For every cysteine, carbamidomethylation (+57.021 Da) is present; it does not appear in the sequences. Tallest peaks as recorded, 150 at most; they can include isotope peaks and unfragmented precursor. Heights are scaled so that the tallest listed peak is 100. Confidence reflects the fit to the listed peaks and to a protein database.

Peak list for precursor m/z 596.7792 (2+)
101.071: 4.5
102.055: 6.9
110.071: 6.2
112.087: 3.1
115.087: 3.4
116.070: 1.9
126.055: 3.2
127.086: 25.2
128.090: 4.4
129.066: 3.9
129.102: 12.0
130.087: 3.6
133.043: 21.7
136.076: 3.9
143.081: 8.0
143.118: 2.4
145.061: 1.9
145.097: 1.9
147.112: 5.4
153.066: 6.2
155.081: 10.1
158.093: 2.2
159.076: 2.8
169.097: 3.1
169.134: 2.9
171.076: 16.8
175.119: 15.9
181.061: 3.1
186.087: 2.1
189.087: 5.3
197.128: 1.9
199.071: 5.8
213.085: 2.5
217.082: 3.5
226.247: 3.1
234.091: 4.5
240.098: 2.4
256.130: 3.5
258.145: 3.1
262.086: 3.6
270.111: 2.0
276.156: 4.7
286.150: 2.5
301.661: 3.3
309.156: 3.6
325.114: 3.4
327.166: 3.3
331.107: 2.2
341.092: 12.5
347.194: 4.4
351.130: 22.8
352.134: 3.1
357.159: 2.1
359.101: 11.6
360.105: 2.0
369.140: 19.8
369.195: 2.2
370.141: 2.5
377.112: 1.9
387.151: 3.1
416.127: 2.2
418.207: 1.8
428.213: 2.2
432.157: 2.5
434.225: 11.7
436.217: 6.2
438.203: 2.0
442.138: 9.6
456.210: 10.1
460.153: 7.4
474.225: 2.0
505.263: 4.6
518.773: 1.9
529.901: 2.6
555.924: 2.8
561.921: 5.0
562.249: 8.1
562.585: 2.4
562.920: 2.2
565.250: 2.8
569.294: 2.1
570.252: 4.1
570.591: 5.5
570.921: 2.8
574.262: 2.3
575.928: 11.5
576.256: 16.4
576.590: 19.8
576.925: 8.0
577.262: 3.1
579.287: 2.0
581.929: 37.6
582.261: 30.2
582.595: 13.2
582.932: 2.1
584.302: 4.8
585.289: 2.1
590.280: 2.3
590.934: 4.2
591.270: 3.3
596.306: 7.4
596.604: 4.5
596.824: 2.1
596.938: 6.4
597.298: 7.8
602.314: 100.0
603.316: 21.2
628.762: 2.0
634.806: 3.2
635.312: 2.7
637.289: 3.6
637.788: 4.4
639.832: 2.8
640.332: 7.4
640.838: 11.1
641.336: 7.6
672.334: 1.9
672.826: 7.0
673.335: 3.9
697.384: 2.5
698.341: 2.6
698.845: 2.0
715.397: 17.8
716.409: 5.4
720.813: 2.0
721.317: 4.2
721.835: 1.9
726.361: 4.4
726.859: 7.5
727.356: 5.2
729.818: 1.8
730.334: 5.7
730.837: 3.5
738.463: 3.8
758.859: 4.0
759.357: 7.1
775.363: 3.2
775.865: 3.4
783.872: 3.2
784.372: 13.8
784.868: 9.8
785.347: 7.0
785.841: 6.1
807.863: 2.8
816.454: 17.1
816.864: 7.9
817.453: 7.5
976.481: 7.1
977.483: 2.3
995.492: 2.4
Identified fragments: a1 102.06; y1-H2O 129.10; y1-NH3 130.09; imm. C(cam) 133.04; y1 147.11; a2 189.09; b2-H2O 199.07; b2 217.08; int PAS 256.13; y2-H2O 258.15; y2 276.16; y6++ 301.66; int PASA 327.17; y3 347.19; b3-H2O 359.10; b3-H2O isotope 360.11; b3 377.11; y4 434.23; int PASAE 456.21; b4-H2O 460.15; y5 505.26; y6-H2O 584.30; y6-NH3 585.29; y6 602.31; y6 isotope 603.32; y7-H2O 697.38; y7 715.40; y8 816.45; y8 isotope 817.45; y9 976.48; y9 isotope 977.48
Peptide call: ESCTLPASAEK
Posterior probability: 99%
Modifications: only the fixed ones; Chemical formula: C48H81N13O20S; Calculated monoisotopic mass: 1191.5442 Da; Intensity explained: 32%; Cleavages seen: 9 of 10; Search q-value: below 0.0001; Stretches of unproven order: E1-S2

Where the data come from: Proteins were cut into peptides with trypsin. The measurements were made on Orbitrap Exploris 480.